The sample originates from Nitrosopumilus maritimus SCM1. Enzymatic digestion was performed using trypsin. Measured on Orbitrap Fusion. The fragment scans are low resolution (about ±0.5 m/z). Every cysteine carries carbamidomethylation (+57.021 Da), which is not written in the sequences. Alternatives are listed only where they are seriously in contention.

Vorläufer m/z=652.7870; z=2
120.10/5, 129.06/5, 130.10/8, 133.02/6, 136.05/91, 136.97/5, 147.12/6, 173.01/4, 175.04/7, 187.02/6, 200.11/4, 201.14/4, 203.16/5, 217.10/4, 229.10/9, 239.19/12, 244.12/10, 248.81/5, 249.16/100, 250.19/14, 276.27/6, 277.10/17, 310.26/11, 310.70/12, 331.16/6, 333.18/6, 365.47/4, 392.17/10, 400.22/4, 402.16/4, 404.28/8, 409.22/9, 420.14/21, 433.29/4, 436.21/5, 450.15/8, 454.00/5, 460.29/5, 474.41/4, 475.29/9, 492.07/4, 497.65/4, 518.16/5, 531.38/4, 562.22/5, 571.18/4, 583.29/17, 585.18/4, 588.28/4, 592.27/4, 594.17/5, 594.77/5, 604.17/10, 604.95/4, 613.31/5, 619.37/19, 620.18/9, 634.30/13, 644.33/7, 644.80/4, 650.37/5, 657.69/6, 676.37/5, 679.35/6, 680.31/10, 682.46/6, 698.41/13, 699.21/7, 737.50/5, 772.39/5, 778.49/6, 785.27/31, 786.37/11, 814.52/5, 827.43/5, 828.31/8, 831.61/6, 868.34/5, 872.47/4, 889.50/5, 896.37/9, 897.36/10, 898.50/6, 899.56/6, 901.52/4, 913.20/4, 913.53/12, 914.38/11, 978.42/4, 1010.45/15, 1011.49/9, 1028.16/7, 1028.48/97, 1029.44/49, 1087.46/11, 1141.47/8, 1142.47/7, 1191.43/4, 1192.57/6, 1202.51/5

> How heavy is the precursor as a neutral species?
From (m/z − 1.00728) × 2 we get 1303.559 Da.

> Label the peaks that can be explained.
147.12,y1+
276.27,y2+
333.18,y3+
420.14,y4+
583.29,y5+
698.41,y6+
785.27,y7+
913.53,y8+
1028.48,y9+
277.10,b2+
392.17,b3+
130.10,y1-NH3+
402.16,y4-H2O+
680.31,y6-H2O+
896.37,y8-NH3+
1010.45,y9-H2O+
868.34,b7-NH3+
249.16,a2+
786.37,y7+ iso1

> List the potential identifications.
{"YLDQSDYSGEK": 0.99}

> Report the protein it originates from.
Uncharacterized protein (Nmar_1241, A9A1F8), residues 175 to 185.

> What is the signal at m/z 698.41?
The identity of the m/z 698.41 peak is y6+: the last 6 residues (DYSGEK), charge 1+.

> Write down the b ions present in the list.
b2 and b3.

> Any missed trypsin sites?
The peptide contains none.